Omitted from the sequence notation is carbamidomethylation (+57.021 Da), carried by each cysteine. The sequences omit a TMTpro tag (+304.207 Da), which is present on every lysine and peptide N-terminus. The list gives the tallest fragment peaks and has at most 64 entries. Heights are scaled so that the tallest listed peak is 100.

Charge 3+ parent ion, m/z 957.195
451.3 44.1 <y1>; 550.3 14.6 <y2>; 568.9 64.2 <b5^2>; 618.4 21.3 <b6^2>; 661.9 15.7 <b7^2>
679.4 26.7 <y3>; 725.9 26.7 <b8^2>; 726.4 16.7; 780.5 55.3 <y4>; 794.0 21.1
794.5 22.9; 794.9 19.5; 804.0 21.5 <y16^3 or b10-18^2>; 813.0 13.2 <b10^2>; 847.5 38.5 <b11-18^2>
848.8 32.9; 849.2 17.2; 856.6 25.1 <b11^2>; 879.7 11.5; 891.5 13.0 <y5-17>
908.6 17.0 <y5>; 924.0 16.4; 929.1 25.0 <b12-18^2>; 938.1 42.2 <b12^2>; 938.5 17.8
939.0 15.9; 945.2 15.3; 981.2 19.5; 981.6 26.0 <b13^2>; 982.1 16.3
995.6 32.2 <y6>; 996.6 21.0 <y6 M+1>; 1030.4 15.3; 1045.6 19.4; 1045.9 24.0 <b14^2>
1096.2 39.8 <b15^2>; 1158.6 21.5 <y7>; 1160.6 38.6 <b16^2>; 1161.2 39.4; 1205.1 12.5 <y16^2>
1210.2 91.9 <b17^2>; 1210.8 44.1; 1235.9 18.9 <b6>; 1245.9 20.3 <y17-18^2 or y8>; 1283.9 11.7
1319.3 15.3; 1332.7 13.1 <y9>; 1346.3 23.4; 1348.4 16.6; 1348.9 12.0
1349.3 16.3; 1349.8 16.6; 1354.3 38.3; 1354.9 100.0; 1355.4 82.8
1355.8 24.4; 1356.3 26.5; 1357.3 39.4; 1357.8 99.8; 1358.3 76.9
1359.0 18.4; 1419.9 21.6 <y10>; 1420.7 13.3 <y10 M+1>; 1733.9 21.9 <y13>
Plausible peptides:
  GVQKDVSQSSSYSQTEVK, probability 99%
Formula: C105[13C]21H208N26[15N]6O42; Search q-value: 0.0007; Specificity: one end was not made by the enzyme; Order not shown by the fragments: G1-V2, Q3-D5

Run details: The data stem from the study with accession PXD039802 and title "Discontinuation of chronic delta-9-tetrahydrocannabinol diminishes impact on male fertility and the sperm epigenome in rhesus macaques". The sample originates from Macaca mulatta. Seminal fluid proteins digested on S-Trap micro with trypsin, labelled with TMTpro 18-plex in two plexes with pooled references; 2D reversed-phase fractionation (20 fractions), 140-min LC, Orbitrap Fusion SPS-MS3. Sample conditions: run type: fraction series; material: seminal fluid; mixed conditions: pre-THC, moderate THC, heavy THC and post-discontinuation samples plus pooled reference. The proteins had been digested by trypsin. Spectra from Orbitrap Fusion. The fragment scans are low resolution (about ±0.5 m/z).